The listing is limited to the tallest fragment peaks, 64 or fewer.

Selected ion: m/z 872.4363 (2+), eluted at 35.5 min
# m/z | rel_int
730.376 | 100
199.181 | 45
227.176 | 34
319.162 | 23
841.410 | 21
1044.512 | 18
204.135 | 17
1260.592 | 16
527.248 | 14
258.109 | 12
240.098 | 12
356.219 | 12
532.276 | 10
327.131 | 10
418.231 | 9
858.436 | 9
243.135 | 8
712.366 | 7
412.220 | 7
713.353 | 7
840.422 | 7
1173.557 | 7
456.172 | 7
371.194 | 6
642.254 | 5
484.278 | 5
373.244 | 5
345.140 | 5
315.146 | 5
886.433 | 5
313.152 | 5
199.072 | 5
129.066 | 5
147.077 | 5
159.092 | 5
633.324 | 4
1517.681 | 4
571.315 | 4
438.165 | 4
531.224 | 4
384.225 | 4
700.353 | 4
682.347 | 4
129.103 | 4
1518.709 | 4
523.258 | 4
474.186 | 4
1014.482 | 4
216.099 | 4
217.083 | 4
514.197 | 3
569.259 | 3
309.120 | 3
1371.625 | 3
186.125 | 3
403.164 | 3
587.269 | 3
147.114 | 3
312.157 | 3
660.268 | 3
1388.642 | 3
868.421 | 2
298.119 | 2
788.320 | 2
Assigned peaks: y1-H2O at 129.103 | y1 at 147.114 | W immonium at 159.092 | y2-H2O at 186.125 | internal SE-H2O at 199.072 | a2 at 199.181 | y2 at 204.135 | internal QS at 216.099 | internal SE at 217.083 | b2 at 227.176 | internal EQ-H2O at 240.098 | internal LE at 243.135 | internal EQ at 258.109 | internal PTN at 313.152 | internal WQ at 315.146 | y3 at 319.162 | internal EQS-H2O at 327.131 | internal EQS at 345.140 | b3 at 356.219 | internal LEQ at 371.194 | internal SEW at 403.164 | internal PTNV at 412.220 | y4 at 418.231 | internal EQSE at 474.186 | b4 at 484.278 | internal PTNVD at 527.248 | internal QSEW at 531.224 | y5 at 532.276 | b5 at 571.315 | y6 at 633.324 | b6-H2O at 682.347 | b6 at 700.353 | y7-H2O at 712.366 | y7-NH3 at 713.353 | y7 at 730.376 | y8-H2O at 840.422 | y8-NH3 at 841.410 | y8 at 858.436 | b7-H2O at 868.421 | b7 at 886.433 | y9 at 1044.512 | y10 at 1173.557 | y11 at 1260.592 | y12-NH3 at 1371.625 | y12 at 1388.642 | y13 at 1517.681
What it could be:
- LLEQSEWQPTNVDGK | secure, 99%
Modified residues: none
Calculated monoisotopic mass: 1742.8475 Da
Share of listed intensity explained: 88%
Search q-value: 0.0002
Organism: Homo sapiens

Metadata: Derived from Homo sapiens. The sample: strain: Huh7; material: cells; extract: Flag immunoprecipitate, in-gel trypsin digest. Proteins were proteolysed with trypsin. Precursors were fragmented using HCD; instrument: Q Exactive HF-X.